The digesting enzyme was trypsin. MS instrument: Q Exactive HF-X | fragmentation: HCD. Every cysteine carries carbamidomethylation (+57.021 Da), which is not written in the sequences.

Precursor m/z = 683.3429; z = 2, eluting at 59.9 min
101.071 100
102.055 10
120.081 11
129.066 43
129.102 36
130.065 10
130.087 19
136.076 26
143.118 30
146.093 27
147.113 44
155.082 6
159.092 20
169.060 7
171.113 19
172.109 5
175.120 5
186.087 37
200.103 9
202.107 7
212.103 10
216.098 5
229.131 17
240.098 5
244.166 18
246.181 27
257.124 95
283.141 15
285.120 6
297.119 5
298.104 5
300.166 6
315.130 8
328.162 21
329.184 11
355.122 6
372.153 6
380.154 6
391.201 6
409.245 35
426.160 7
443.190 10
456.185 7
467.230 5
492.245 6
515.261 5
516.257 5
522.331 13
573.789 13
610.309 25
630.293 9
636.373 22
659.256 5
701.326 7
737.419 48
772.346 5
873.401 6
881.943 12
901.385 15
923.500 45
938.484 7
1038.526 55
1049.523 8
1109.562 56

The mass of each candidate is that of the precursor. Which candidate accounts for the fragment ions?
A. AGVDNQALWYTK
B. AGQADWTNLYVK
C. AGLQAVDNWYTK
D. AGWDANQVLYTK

Choice B, AGQADWTNLYVK. b and y ions with a match: 2 for A, 13 for B, 2 for C and 2 for D.

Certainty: confident
Annotation:
ion	m/z
a2	101.071
b2	129.066
y1-18	129.102
y1-17	130.087
imm. Y	136.076
y1	147.113
imm. W	159.092
int QA-28	172.109
int GQ	186.087
int QA	200.103
int TN	216.098
a3	229.131
b3-17	240.098
y2	246.181
b3	257.124
a4	300.166
int QAD	315.130
b4	328.162
int TNL	329.184
int GQAD	372.153
int NLY	391.201
y3	409.245
b5-17	426.160
b5	443.190
int TNLY	492.245
int WTNL	515.261
y4	522.331
y10-18^2	610.309
y5	636.373
y6	737.419
y7	923.500
y8	1038.526
y9	1109.562